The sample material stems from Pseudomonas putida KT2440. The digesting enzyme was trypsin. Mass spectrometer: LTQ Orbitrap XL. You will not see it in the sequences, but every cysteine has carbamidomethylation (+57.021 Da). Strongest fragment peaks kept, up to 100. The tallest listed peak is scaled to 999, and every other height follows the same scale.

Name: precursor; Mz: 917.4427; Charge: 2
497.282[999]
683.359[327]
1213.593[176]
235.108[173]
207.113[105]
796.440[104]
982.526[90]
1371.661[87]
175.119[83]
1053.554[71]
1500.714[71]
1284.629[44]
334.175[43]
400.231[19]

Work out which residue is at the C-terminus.
Arginine, i.e. R.

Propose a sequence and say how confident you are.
{"SFVESACAWIWPPQR": "99%"}

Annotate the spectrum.
175.119 y1, 207.113 a2, 235.108 b2, 334.175 b3, 400.231 y3, 497.282 y4, 683.359 y5, 796.440 y6, 982.526 y7, 1053.554 y8, 1213.593 y9, 1284.629 y10, 1371.661 y11, 1500.714 y12

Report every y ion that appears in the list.
y1, y3, y4, y5, y6, y7, y8, y9, y10, y11 and y12.

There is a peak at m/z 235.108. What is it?
That peak, m/z 235.108, is b2: the first 2 residues (SF), charge 1+.

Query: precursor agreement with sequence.
Against the calculated m/z of 917.4407, the error is +2.2 ppm.